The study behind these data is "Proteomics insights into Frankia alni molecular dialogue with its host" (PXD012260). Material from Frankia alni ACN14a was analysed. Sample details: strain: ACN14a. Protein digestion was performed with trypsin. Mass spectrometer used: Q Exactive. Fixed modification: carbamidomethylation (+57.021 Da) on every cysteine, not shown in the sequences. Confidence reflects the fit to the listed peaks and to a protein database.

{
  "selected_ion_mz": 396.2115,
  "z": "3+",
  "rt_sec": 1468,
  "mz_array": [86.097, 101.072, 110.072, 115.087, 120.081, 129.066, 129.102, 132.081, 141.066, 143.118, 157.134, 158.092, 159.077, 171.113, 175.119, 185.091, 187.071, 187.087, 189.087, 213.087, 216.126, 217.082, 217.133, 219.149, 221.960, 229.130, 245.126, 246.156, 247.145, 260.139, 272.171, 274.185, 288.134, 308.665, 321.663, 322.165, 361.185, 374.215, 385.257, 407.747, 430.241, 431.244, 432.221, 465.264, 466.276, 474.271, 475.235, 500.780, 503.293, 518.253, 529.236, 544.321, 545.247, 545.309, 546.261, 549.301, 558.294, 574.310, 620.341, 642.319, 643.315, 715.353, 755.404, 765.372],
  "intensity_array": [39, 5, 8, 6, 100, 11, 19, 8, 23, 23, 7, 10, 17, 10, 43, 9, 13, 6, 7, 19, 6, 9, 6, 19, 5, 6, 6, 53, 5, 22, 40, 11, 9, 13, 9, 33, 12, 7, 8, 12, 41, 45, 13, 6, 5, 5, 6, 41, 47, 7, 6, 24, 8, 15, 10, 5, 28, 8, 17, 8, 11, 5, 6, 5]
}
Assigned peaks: 86.10 (imm. L/I); 158.09 (y1-NH3); 159.08 (a2); 175.12 (y1); 187.07 (b2); 229.13 (y2-NH3); 246.16 (y2); 321.66 (b6 2+); 407.75 (y7 2+); 432.22 (y4); 465.26 (y8 2+); 500.78 (y9 2+); 529.24 (b5); 545.31 (y5); 558.29 (y10 2+); 642.32 (b6); 755.40 (b7)
Plausible peptides: {"ADADRIIGEAR": "99%"}
Elemental formula: C48H83N17O18
Calculated mass: 1185.6102 Da
Error: +2.1 ppm
Matched intensity: 31%
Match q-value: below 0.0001
Observed mass: 1185.613 Da